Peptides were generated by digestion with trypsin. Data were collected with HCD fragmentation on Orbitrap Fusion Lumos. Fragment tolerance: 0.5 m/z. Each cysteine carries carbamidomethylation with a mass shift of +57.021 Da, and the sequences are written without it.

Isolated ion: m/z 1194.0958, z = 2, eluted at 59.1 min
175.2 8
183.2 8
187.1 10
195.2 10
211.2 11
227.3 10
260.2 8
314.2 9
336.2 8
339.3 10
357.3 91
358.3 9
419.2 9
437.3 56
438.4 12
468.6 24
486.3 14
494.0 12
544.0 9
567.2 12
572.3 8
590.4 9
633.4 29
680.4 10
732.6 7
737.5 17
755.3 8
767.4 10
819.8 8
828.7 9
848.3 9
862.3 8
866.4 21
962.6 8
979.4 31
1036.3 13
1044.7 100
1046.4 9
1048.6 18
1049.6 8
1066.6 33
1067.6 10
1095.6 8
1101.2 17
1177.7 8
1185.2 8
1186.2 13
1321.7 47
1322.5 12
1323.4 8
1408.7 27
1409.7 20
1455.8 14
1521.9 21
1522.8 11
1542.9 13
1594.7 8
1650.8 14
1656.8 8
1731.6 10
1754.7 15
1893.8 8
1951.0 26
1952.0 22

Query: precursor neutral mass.
Mass (neutral) 2386.177 Da, computed as (m/z − 1.00728) × 2.

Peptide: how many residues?
The peptide is 20 residues long.

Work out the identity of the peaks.
260.2 is y2; 357.3 is y3; 486.3 is y4; 633.4 is y5; 732.6 is y6; 1095.6 is y9; 1321.7 is y11; 1408.7 is y12; 1521.9 is y13; 1650.8 is y14; 1893.8 is y16; 1951.0 is y17; 1044.7 is y18(2+); 1101.2 is y19(2+); 437.3 is b3; 494.0 is b4; 737.5 is b6; 866.4 is b7; 979.4 is b8; 1066.6 is b9; 1542.9 is b13; 1754.7 is b15; 339.3 is y3-H2O; 419.2 is b3-H2O; 590.4 is b5-H2O; 848.3 is b7-H2O; 962.6 is b8-NH3; 1048.6 is b9-H2O; 1185.2 is prec-H2O(2+); 358.3 is y3 isotope; 438.4 is b3 isotope; 1049.6 is b9-H2O isotope; 1067.6 is b9 isotope; 1322.5 is y11 isotope; 1409.7 is y12 isotope; 1522.8 is y13 isotope; 1952.0 is y17 isotope

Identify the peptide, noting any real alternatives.
WLHGNEELSPESYLVFEPLK
Chance of being right: 99%
Alternatives: -